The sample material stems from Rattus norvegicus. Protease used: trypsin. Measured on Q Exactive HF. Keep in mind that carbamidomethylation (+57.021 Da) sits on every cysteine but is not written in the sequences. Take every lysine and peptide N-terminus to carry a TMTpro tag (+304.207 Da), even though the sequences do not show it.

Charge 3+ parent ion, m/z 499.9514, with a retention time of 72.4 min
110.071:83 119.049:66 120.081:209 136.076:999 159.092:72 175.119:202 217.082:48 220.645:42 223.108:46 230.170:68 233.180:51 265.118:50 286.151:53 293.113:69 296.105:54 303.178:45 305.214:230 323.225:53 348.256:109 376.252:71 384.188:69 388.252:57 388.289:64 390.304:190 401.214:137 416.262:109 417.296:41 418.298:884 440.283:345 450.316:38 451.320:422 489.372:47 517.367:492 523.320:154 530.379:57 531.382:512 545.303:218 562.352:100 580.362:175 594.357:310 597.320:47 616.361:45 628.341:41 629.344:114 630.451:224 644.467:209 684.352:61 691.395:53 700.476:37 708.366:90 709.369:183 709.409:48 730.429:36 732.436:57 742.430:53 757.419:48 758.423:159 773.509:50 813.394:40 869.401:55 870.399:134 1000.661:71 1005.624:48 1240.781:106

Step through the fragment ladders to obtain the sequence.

The precursor at m/z 499.9514 with charge 3+ has a neutral mass of 1496.832 Da.

y series | from C-terminus | start H2O + H+ (19.018):
y1 175.119: +156.101 = R
y2 303.178: +128.059 = Q
y3 416.262: +113.084 = L/I
y4 545.303: +129.041 = E
y5 708.366: +163.063 = Y
The whole peptide (MH+) lies 789.47 above the last y ion, matching residues not identified by this step

b series read N-terminus first; origin at a proton (1.007):
b1 418.298: +417.291 = L/I with the terminal +304.21
b2 517.367: +99.069 = V
b3 630.451: +113.084 = L/I

Across the two ladders, b 630.451 to the complement of y 708.366: 160.03 = C(+57.02)

The matched peptide is LVLCYEIQR, calculated mass 1496.835 Da. These steps cannot tell L from I.

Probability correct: 0.99
What each peak is: 175.12 y1, 303.18 y2, 416.26 y3, 545.30 y4, 708.37 y5, 418.30 b1, 517.37 b2, 630.45 b3, 286.15 y2-NH3, 390.30 a1, 489.37 a2, 136.08 imm. Y, 305.21 intact tag
Probably co-isolated: AFAYLQVPER/3 at m/z 499.95, with 401.21 y3, 523.32 b2, 594.36 b3, 628.34 y5, 757.42 b4